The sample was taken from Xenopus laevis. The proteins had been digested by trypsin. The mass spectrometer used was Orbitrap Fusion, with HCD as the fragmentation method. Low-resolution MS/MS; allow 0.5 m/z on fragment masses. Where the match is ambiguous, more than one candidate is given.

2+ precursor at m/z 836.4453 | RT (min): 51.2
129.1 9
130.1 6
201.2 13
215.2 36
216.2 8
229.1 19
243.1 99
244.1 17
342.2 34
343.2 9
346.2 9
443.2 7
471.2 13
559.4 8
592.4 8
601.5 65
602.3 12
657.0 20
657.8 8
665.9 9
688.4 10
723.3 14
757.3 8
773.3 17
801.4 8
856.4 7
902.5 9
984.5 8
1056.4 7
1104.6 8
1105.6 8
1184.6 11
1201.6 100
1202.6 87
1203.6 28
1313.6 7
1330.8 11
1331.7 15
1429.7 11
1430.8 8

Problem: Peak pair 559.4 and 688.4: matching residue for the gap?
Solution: Subtraction gives 129.0, which matches the residue mass of glutamate (E) (129.0).

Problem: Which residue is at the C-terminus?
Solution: K (lysine).

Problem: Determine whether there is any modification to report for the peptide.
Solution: None to report.

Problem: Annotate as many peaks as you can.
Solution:
346.2 → y3 +KAK
559.4 → y5 +NV
688.4 → y6 +E
801.4 → y7 +I
902.5 → y8 +T
1104.6 → y10 +SD
1201.6 → y11 +P
601.5 → y11(2+)
1330.8 → y12 +E
665.9 → y12(2+)
1429.7 → y13 +V
243.1 → b2 +LE
342.2 → b3 +V
471.2 → b4 +E
984.5 → b9
129.1 → y1-18
201.2 → y2-17
1184.6 → y11-17
592.4 → y11-18(2+)
1313.6 → y12-17
657.0 → y12-18(2+)
215.2 → a2
443.2 → a4
1202.6 → y11 iso1
1430.8 → y13 iso1

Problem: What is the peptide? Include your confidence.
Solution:
1) LEVEPSDTIENVKAK (high)

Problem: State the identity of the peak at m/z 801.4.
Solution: The ion y7 gives the peak at m/z 801.4; it corresponds to the last 7 residues (IENVKAK), charge 1+.